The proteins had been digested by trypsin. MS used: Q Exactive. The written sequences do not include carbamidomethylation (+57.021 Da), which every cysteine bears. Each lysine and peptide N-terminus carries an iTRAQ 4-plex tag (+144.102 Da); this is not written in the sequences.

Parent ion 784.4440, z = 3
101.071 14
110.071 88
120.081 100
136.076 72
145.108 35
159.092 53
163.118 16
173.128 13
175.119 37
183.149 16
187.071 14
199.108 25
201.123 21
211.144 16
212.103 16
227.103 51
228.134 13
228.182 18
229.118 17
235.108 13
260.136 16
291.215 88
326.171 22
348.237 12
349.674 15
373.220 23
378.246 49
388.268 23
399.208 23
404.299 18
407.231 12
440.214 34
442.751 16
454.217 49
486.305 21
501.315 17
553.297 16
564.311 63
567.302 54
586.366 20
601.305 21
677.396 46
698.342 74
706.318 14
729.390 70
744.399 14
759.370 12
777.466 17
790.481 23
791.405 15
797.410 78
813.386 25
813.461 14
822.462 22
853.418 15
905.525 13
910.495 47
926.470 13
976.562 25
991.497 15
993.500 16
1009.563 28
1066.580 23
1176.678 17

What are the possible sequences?
GHDIMVLVPEVNLLLGESK
ID confidence: 99%

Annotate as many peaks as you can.
110.071 (imm. H), 145.108 (cleaved tag), 291.215 (y1), 326.171 (internal VPE), 349.674 (b5^2), 378.246 (y2), 399.208 (b6^2), 440.214 (internal PEVN), 454.217 (b3), 553.297 (internal PEVNL), 564.311 (y4), 567.302 (b4), 677.396 (y5), 698.342 (b5), 790.481 (y6), 797.410 (b6), 910.495 (b7), 1009.563 (b8)

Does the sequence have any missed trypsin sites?
It has none.

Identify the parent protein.
UDP-glucuronosyltransferase 1A6 (Ugt1a6, Q64435), residues 53 to 71 (other genes whose proteins hold it: 1).